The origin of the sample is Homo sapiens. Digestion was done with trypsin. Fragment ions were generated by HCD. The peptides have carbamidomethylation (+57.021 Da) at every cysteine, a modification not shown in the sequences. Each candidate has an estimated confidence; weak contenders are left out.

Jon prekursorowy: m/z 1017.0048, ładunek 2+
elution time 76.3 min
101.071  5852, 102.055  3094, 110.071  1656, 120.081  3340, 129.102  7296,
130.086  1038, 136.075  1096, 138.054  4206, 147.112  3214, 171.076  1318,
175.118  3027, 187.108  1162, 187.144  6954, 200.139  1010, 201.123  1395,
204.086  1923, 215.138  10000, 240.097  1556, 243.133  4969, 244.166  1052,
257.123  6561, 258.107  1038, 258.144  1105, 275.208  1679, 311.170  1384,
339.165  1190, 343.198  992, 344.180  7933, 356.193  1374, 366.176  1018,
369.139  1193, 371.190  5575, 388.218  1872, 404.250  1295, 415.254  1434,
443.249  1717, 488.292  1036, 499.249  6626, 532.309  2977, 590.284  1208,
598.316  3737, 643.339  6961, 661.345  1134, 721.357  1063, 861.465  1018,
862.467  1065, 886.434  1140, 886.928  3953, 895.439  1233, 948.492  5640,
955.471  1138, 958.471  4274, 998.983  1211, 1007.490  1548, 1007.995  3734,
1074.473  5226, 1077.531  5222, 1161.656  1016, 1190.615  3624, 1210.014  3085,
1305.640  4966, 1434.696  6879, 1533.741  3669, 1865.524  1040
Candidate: LEQQVEDLESSLEQEKK as its M+1 isotope
Reliability: 0.90
PTMs: none
Elemental formula: C85H142N22O35
Calculated mass: 2031.0008 Da
Intensity explained: 66%
Backbone bonds with an ion: 14 of 16
Protein match: Myosin-3 (MYH3, P11055)
Residues: 1028-1044
Precursor neutral mass: 2031.995 Da (M+1 peak)
Order not fixed by the main ion series: L1-E2, S11-L12
Peak identities:
imm. Q	101.071
imm. E	102.055
y1-H2O+	129.102
y1-NH3+	130.086
y1+	147.112
SL internal	201.123
a2+	215.138
EQ-H2O internal	240.097
b2+	243.133
QQ internal	257.123
EQ internal	258.107
EK internal	258.144
y2+	275.208
a3+	343.198
QQV internal	356.193
b3+	371.190
y3+	404.250
b4+	499.249
y4+	532.309
b5+	598.316
y5-H2O+	643.339
y5+	661.345
y7+	861.465
y7+ isotope	862.467
y15-H2O++	886.434
y15-NH3++	886.928
y15++	895.439
y8+	948.492
b8+	955.471
parent-H2O++	1007.490
parent-NH3++	1007.995
y9+	1077.531
y10+	1190.615
y11+	1305.640
y12+	1434.696
y13+	1533.741